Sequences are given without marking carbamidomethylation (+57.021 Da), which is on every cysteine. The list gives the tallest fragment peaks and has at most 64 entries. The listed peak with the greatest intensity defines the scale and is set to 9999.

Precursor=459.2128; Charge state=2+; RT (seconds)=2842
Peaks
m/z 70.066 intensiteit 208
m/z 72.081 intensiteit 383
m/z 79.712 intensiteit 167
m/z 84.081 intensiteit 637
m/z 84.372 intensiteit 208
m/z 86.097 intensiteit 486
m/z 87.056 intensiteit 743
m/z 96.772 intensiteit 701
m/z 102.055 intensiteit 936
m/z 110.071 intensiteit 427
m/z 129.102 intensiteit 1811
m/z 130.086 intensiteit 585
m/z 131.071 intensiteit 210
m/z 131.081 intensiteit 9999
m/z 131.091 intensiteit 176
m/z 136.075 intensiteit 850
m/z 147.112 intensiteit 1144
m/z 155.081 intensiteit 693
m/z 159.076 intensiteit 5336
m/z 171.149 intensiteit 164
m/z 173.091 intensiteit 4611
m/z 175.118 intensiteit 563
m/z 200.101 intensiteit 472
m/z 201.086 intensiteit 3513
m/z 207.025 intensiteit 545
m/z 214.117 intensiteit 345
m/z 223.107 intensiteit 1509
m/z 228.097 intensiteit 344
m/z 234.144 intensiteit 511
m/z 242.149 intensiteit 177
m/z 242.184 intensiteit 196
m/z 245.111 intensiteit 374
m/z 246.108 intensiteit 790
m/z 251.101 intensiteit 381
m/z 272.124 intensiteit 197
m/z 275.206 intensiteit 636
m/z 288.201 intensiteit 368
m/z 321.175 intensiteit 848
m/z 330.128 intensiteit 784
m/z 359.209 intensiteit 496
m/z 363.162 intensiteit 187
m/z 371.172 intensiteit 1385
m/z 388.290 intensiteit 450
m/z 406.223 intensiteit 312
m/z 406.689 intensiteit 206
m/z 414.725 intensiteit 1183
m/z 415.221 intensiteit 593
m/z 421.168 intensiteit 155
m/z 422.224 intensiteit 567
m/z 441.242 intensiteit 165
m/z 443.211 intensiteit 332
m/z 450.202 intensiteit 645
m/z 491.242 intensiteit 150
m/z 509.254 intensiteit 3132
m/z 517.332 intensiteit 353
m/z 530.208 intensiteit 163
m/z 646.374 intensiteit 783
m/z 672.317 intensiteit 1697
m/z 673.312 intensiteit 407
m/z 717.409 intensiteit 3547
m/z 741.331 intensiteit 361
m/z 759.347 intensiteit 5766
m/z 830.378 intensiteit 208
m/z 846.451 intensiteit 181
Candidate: SASYSTSSK
Confidence: 0.99
Molecular formula: C37H60N10O17
Error: -3.0 ppm
Bonds covered: 8 of 8
Assignments: a2 at 131.081, y7 at 759.347, b2 at 159.076, y5 at 509.254, y1-H2O at 129.102, y6 at 672.317, internal SY-CO at 223.107, y7-H2O^2+ at 371.172, y1 at 147.112, imm. Y at 136.075, y3 at 321.175, b3 at 246.108, precursor-H2O^2+ at 450.202, imm. K-NH3 at 84.081, y1-NH3 at 130.086, y4 at 422.224, y2 at 234.144, internal SY at 251.101, y7-H2O at 741.331, b3-H2O at 228.097, y8 at 830.378, y8-H2O^2+ at 406.689, y5-H2O at 491.242

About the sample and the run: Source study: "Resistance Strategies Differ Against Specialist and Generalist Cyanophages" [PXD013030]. Protease used: trypsin. The fragmentation method was HCD, and the measurements were made on Q Exactive.